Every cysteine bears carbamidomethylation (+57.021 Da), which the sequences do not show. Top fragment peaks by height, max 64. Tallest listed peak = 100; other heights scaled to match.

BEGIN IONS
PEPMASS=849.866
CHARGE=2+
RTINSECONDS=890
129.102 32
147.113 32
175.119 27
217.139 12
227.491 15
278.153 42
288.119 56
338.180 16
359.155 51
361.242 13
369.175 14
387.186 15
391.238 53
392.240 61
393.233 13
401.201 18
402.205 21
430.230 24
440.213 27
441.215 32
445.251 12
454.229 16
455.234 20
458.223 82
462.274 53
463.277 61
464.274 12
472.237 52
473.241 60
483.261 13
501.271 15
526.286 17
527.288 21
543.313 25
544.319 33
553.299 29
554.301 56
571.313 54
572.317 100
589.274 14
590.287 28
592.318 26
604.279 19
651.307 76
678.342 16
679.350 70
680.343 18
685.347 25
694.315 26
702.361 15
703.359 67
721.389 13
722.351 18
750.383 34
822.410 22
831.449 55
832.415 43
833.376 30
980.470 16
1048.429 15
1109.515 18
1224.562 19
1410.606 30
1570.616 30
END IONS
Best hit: KCGEDEETVPSEYR
Confidence in the match: 90%
Modifications: only the fixed ones; Theoretical neutral mass: 1697.7203 Da; Intensity explained: 14%; Bonds covered: 9 of 13; Precursor neutral mass: 1697.717 Da; Residues the ladder does not order: G3-E4, E7-T8, P10-E12
Peaks accounted for:
651.307: y5
750.383: y6
1410.606: y12
1570.616: y13
175.119: y1
1224.562: y10
1109.515: y9
338.180: y2
980.470: y8
1048.429: b9

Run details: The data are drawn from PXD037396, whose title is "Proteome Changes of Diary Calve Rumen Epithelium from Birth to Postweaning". Organism of origin: Bos taurus. Recorded for this sample: strain: Holstein; material: rumen epithelium. Proteins were digested with trypsin. The fragmentation method was HCD, and the measurements were made on Q Exactive HF.